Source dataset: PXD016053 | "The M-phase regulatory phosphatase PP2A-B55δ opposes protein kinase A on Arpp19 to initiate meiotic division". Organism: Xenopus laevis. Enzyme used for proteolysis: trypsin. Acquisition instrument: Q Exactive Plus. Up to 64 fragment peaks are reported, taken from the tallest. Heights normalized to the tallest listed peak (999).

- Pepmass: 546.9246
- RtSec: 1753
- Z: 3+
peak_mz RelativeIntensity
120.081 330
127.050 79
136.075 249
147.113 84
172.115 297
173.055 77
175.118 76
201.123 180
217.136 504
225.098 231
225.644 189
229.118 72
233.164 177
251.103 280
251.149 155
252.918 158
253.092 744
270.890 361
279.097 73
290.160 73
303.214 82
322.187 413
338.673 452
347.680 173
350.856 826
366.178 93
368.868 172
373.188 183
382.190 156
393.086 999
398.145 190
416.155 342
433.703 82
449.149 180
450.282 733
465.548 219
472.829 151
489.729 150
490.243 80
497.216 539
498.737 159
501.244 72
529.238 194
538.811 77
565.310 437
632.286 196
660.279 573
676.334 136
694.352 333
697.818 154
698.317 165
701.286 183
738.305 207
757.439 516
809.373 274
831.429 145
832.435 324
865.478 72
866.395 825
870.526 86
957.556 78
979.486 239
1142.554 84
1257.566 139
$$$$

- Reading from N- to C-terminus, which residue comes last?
  K (lysine).

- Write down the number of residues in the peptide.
  A total of 13 residues.

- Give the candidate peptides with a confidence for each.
  - MLHDYIGDEDFRK 99%

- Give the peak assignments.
  y1 147.11
y2 303.21
y3 450.28
y3(2+) 225.64
y4 565.31
y5 694.35
y5(2+) 347.68
y6 809.37
y7 866.40
y7(2+) 433.70
y8 979.49
y8(2+) 490.24
y9 1142.55
y10 1257.57
y11(2+) 697.82
y11(3+) 465.55
b3 382.19
b4 497.22
b5 660.28
y5-18 676.33
y5-18(2+) 338.67
b12-17(2+) 738.31
a2 217.14
a5 632.29
int(GD) 173.06
int(HD-28) 225.10
int(DY-28) 251.10
int(LH) 251.15
int(HD) 253.09
int(DY) 279.10
int(LHD) 366.18
int(HDY) 416.16
int(LHDY) 529.24
imm. F 120.08
imm. Y 136.08
y11(2+) 13C 698.32